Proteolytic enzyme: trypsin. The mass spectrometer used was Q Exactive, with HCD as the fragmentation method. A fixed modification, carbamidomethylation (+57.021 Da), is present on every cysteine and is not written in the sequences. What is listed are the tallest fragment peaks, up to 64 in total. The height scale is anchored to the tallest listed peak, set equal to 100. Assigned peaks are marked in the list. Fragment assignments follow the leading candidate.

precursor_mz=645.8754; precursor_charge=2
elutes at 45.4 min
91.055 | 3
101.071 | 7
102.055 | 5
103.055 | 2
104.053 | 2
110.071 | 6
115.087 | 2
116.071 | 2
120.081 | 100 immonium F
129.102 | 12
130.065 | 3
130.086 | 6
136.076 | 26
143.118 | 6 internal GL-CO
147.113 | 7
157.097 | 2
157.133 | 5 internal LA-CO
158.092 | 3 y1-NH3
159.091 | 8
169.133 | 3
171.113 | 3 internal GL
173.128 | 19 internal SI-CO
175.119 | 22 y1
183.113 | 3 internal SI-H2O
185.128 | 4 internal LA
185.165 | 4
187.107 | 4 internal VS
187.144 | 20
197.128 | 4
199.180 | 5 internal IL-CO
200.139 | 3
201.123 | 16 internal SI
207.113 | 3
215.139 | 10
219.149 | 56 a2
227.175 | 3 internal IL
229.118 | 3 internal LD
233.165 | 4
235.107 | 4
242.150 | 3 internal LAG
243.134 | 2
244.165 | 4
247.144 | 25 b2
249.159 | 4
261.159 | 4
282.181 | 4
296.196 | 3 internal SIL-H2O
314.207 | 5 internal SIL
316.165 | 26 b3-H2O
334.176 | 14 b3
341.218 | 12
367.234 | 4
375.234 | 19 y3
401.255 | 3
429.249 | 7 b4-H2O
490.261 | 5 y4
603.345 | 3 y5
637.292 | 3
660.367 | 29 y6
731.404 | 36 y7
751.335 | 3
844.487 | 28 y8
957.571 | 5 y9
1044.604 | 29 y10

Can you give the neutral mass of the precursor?
By the relation M = (m/z − 1.00728) × 2, M is 1289.736 Da.

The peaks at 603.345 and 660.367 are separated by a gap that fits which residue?
The peaks are 57.022 apart, matching glycine (G) with residue mass 57.021.

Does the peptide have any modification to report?
No, none to report.

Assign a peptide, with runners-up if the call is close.
FVSILAGLDSIR, confident, 99%

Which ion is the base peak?
The peak at m/z 120.081 is assigned to immonium F, which represents the immonium ion of phenylalanine.

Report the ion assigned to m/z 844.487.
m/z: 844.487 | Ion: y8 | Description: the last 8 residues (LAGLDSIR), charge 1+

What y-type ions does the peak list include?
y1, y3, y4, y5, y6, y7, y8, y9 and y10.

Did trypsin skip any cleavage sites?
No missed sites.